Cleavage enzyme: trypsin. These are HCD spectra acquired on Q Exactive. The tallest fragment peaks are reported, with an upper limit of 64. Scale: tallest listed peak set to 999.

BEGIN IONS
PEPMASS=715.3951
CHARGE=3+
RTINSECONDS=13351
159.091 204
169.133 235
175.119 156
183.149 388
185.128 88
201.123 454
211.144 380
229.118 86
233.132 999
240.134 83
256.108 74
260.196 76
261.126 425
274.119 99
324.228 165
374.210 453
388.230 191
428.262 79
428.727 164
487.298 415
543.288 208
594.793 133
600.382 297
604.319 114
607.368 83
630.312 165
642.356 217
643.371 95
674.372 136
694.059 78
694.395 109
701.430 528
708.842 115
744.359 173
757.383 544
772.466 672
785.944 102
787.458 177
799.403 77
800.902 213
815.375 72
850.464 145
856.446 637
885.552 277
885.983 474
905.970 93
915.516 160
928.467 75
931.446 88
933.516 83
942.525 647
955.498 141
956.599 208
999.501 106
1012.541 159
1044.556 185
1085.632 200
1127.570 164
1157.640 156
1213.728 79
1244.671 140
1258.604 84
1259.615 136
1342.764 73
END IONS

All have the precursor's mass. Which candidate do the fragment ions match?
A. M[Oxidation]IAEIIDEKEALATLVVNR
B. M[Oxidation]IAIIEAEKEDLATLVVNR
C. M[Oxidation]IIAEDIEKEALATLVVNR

It is C, M[Oxidation]IIAEDIEKEALATLVVNR. The b and y ion matches total 19 for A, 12 for B and 21 for C.

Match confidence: 99%
Ions assigned: 175.12 (y1); 185.13 (IA internal); 201.12 (DI-CO internal); 229.12 (DI internal); 233.13 (a2); 261.13 (b2); 374.21 (b3); 388.23 (y3); 487.30 (y4); 594.79 (b10 2+); 600.38 (y5); 607.37 (y11 2+); 630.31 (b11 2+); 694.06 (parent-CH4SO 3+); 694.40 (parent-CH4SO 3+ isotope); 701.43 (y6); 772.47 (y7); 785.94 (y14 2+); 850.46 (y15 2+); 885.55 (y8); 885.98 (y16 2+); 931.45 (b8); 933.52 (y17-H2O 2+); 942.53 (y17 2+); 1085.63 (y10); 1213.73 (y11); 1259.62 (b11); 1342.76 (y12)